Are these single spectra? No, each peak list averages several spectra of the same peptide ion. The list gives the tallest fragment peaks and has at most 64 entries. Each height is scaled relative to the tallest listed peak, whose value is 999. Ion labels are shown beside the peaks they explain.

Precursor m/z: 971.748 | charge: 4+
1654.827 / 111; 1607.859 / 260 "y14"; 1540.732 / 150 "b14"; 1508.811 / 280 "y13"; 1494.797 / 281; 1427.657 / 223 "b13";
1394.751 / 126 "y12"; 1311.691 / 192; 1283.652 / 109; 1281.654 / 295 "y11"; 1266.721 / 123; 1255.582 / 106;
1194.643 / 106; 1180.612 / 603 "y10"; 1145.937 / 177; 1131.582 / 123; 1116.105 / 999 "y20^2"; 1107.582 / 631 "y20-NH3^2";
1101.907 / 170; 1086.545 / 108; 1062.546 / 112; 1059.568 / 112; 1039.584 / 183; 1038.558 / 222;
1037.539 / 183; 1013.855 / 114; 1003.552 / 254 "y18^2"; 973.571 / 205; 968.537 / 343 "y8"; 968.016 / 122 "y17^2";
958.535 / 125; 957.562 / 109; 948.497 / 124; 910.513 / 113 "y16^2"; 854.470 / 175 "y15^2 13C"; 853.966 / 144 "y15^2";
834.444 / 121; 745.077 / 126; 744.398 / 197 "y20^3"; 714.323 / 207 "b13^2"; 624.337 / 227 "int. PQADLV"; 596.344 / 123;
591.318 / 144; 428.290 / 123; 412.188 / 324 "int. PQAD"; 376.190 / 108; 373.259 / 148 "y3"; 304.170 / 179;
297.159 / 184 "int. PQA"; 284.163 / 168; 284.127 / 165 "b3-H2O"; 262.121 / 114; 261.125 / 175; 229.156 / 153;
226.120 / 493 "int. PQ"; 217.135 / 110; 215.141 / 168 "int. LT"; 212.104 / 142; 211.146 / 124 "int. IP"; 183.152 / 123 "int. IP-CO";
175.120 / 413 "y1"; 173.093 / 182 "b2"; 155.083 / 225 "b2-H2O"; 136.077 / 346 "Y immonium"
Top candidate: ATEN[Deamidated]GFKVGTYEELIPQADLVVNLTPDKQHSDVVR
Assignment confidence: 0.90
Also possible: none
Mods: deamidation on N4; Formula: C171H271N45O58; Calculated mass: 3882.9640 Da; Share of listed intensity explained: 63%; Residues the ladder does not order: A1-T2, E3-E13, P16-Q17, P26-D27, K28-D32

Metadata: Organism(s): Escherichia coli. Frag. method: HCD.